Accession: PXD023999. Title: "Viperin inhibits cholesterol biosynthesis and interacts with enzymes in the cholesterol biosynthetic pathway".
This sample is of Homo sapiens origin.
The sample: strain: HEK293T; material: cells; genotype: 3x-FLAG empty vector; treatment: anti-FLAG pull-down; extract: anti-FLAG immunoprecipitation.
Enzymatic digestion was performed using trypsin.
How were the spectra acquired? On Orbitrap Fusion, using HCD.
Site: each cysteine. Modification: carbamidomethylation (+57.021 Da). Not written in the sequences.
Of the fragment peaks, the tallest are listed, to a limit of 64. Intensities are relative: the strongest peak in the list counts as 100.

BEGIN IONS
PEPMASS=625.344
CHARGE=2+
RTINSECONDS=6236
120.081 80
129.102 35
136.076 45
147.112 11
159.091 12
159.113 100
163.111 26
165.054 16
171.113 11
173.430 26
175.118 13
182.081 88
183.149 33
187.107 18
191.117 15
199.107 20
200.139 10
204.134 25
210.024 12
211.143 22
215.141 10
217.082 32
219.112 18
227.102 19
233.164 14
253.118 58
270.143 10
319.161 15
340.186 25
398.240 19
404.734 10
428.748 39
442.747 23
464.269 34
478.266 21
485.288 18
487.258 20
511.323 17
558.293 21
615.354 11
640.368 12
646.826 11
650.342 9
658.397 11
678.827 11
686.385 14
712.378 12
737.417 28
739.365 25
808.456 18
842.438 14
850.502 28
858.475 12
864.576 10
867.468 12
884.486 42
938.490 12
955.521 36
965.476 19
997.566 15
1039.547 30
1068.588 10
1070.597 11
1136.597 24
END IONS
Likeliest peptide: IPTAKPELFAY [firm]
Modifications: none
Formula: C61H92N12O16
Calculated mass: 1248.6754 Da
Backbone bonds with an ion: 9 of 10
Source protein: RNA-binding protein 25 (RBM25, P49756)
Taxon: Homo sapiens
Precursor neutral mass: 1248.673 Da
Order not shown by the fragments: P6-E7
Peak labels: Imm-F (120.081), Imm-Y (136.076), y1 (182.081), a2 (183.149), b2 (211.143), y2 (253.118), internal PTA (270.143), internal PEL (340.186), internal PTAK (398.240), internal PELF (487.258), b5 (511.323), internal PELFA (558.293), b7 (737.417), y6 (739.365), b8 (850.502), y7 (867.468), y8 (938.490), b9 (997.566), y9 (1039.547), y10 (1136.597)